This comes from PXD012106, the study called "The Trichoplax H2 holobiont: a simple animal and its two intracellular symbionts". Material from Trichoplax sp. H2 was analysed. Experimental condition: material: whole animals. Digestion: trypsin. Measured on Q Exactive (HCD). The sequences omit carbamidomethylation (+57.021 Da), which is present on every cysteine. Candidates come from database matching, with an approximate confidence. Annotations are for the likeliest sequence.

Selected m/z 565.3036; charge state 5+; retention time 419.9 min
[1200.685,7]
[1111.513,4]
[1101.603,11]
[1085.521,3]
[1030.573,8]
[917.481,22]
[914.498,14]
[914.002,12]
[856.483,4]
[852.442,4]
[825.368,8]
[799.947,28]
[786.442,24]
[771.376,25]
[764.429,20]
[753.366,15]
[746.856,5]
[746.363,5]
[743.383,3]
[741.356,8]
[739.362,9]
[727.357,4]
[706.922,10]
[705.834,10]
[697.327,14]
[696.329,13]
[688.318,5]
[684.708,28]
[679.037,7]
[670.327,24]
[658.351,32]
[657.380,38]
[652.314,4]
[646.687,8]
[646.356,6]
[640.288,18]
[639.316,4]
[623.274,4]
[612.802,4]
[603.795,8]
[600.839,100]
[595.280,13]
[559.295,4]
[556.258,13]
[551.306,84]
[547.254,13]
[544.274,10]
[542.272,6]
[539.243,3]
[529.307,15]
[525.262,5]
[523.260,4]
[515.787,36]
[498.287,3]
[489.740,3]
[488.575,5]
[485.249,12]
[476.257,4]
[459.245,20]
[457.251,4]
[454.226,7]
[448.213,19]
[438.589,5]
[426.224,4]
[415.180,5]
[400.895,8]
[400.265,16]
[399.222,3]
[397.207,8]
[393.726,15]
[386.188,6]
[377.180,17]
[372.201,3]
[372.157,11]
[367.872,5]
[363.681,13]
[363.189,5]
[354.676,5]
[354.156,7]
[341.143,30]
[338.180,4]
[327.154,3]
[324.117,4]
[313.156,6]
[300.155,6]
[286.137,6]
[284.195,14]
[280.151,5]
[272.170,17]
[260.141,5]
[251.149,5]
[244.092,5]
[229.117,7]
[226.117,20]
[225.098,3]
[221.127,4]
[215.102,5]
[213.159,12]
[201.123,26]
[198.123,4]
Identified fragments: 272.17 y2, 400.27 y3, 529.31 y4, 658.35 y5, 786.44 y6, 393.73 y6 2+, 917.48 y7, 459.25 y7 2+, 1030.57 y8, 515.79 y8 2+, 1101.60 y9, 551.31 y9 2+, 367.87 y9 3+, 600.84 y10 2+, 400.90 y10 3+, 657.38 y11 2+, 438.59 y11 3+, 706.92 y12 2+, 764.43 y13 2+, 799.95 y14 2+, 856.48 y15 2+, 914.00 y16 2+, 684.71 y18 3+, 485.25 b4, 542.27 b5, 670.33 b6, 771.38 b7, 386.19 b7 2+, 1111.51 b10, 556.26 b10 2+, 612.80 b11 2+, 705.83 b13 2+, 354.16 b3-H2O, 652.31 b6-H2O, 327.15 b6-NH3 2+, 753.37 b7-H2O, 489.74 b9-H2O 2+, 547.25 b10-H2O 2+, 603.80 b11-H2O 2+, 639.32 b12-H2O 2+, 697.33 b13-NH3 2+, 746.36 b14-H2O 2+, 746.86 b14-NH3 2+, 852.44 b16-H2O 2+, 457.25 a4, 743.38 a7, 198.12 int PQ-CO, 201.12 int DI-CO, 213.16 int VI, 215.10 int DV, 225.10 int SH, 226.12 int PQ, 229.12 int DI, 244.09 int QD, 251.15 int HL, 260.14 int MK, 284.20 int IVA, 286.14 int ADV, 300.16 int DIA, 338.18 int SHL, 341.14 int PQD, 399.22 int IADV, 415.18 int DIAD, 454.23 int PQDI, 525.26 int PQDIA, 640.29 int PQDIAD, 914.50 y16 2+ iso1
Best match: FSHLGQTPQDIADVIVALMKEEKPR, high
Elemental formula: C125H204N34O38S | Calculated mass: 2821.4796 Da | Matched intensity: 80% | Backbone bonds with an ion: 19 of 24 | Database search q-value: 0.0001 | Protein: Retinol dehydrogenase 8 (TRIADDRAFT_63470, B3RJC7) | Neutral mass: 2821.482 Da